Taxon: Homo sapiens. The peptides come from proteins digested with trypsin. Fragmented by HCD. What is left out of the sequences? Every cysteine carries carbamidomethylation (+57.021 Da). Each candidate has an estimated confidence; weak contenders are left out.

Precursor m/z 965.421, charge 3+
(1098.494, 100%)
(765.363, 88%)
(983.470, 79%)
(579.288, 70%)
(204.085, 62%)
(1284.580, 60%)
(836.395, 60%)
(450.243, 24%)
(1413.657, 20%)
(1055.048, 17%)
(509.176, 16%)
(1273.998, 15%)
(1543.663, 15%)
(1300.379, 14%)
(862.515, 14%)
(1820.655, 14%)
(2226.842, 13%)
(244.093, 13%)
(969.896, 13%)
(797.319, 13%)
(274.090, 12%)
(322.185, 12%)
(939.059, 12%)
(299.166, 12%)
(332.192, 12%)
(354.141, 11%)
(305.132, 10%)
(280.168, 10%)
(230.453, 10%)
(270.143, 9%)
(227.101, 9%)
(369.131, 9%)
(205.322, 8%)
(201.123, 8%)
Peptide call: STVYCN[Deamidated]AIAQGGEEEWDFAWEQFR [tentative] / STVYCNAIAQGGEEEWDFAWEQFR via the M+1 peak [doubtful]
Either deamidation, or the instrument picked a heavier isotope.
Protein match: Aminopeptidase N (ANPEP, P15144)
Location: 794-817
Protein's organism: Homo sapiens
Measured neutral mass: 2893.241 Da
Peak identities under the best match: 1098.494 is y8; 765.363 is y5; 983.470 is y7; 579.288 is y4; 1284.580 is y9; 836.395 is y6; 450.243 is y3; 244.093 is int. GGE; 797.319 is b7; 322.185 is y2; 270.143 is b3-H2O; 201.123 is int. TV